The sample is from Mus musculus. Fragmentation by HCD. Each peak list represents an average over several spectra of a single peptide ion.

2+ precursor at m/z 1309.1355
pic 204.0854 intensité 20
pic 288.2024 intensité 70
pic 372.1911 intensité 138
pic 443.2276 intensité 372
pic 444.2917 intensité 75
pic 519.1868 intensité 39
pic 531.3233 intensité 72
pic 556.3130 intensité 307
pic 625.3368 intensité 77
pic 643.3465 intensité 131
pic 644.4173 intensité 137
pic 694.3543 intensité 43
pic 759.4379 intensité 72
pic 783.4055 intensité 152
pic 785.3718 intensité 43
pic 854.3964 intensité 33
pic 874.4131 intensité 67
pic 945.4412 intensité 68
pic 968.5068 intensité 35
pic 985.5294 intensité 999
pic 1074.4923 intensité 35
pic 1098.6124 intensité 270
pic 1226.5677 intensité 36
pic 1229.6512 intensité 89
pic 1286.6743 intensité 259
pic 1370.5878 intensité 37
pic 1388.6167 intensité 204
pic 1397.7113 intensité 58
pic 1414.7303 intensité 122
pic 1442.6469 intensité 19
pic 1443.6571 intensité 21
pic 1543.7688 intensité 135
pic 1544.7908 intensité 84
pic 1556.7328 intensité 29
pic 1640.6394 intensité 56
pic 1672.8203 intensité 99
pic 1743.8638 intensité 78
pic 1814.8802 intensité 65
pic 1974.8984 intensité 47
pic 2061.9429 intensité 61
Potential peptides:
1. Q[Gln->pyro-Glu]LFALSC[Carbamidomethyl]AAEEQGMLPEDLSGVIR - 0.99
Formula: C113H181N29O38S2
Calculated monoisotopic mass: 2616.2564 Da
Matched intensity: 91%
Cleavages seen: 18 of 23
Source protein: Guanine nucleotide-binding protein G(i) subunit alpha-2 (Gnai2, P08752)
Position in protein: 106-129
Order not shown by the fragments: Q1-F3, P16-E17, G21-V22, I23-R24
Assignments: y9 at 985.53, b4 at 443.23, b5 at 556.31, y10 at 1098.61, y12 at 1286.67, b13 at 1388.62, b3 at 372.19, y6 at 644.42, y14 at 1543.77, b6 at 643.35, y13 at 1414.73, y15 at 1672.82, y11 at 1229.65, y14 13C at 1544.79, y16 at 1743.86, b6-H2O at 625.34, y4 at 444.29, y5 at 531.32, y7 at 759.44, y2 at 288.20, b9 at 945.44, b8 at 874.41, y17 at 1814.88, y19 at 2061.94, y13-NH3 at 1397.71, y18 at 1974.90, b7-H2O at 785.37, b13-H2O at 1370.59, b10 at 1074.49, y9-NH3 at 968.51